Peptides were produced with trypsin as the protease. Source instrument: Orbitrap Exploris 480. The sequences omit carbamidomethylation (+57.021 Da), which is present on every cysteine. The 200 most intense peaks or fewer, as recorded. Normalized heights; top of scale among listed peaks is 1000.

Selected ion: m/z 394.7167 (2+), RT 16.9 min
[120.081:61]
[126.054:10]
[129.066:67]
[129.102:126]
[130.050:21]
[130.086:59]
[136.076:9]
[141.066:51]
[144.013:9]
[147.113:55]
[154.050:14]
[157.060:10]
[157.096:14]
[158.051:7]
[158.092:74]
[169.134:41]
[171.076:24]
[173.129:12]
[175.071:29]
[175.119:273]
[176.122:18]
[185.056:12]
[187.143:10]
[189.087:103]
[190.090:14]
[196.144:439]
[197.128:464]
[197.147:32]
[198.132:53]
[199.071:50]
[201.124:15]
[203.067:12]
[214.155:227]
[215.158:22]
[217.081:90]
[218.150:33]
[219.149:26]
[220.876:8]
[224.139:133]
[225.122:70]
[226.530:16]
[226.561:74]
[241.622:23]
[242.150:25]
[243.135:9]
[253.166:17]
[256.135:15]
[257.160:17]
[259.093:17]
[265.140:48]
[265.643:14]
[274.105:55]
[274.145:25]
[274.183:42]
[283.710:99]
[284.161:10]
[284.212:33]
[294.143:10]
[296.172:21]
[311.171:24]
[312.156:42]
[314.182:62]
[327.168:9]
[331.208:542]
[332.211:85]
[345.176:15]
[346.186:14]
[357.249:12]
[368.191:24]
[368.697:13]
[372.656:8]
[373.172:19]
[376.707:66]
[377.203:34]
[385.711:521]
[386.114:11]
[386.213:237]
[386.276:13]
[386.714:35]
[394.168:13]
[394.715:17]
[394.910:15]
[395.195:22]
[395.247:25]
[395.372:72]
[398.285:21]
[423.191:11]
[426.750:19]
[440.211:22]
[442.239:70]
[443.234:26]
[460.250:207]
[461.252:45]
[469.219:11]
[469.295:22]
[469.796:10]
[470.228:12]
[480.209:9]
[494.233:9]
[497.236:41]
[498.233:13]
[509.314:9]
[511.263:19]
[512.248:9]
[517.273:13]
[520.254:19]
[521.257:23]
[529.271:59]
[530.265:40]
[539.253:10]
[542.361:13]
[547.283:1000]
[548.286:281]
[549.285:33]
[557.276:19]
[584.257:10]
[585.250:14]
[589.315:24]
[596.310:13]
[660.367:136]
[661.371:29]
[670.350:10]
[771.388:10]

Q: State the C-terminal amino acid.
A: Arginine (R).

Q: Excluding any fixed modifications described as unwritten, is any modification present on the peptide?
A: None.

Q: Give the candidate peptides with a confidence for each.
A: QLSEGVR
Confidence in the match: confident

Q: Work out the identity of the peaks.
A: 175.12 -> y1, 331.21 -> y3, 460.25 -> y4, 547.28 -> y5, 274.15 -> y5(2+), 660.37 -> y6, 242.15 -> b2, 158.09 -> y1-17, 257.16 -> y2-17, 314.18 -> y3-17, 442.24 -> y4-18, 529.27 -> y5-18, 265.14 -> y5-18(2+), 224.14 -> b2-18, 225.12 -> b2-17, 311.17 -> b3-18, 312.16 -> b3-17, 440.21 -> b4-18, 497.24 -> b5-18, 214.16 -> a2, 385.71 -> parent-18(2+), 394.72 -> parent(2+), 129.10 -> int GV-28, 157.10 -> int GV, 173.13 -> int LS-28, 189.09 -> int SE-28, 199.07 -> int SE-18, 201.12 -> int LS, 217.08 -> int SE, 274.11 -> int SEG, 373.17 -> int SEGV, 176.12 -> y1 M+1, 190.09 -> int SE-28 M+1, 215.16 -> a2 M+1, 265.64 -> y5-18(2+) M+1, 332.21 -> y3 M+1, 386.21 -> parent-18(2+) M+1, 386.71 -> parent-18(2+) M+2, 461.25 -> y4 M+1, 548.29 -> y5 M+1, 549.29 -> y5 M+2, 661.37 -> y6 M+1

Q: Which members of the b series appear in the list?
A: b2.

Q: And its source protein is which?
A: 4Fe-4S dicluster domain-containing protein (CBS1_01710, A0ABX5QQC3), residues 436 to 442.

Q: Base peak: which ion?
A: The peak at m/z 547.283 is the ion y5, which here means the last 5 residues (SEGVR), charge 1+.

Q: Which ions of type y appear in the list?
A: y1, y3, y4, y5 and y6.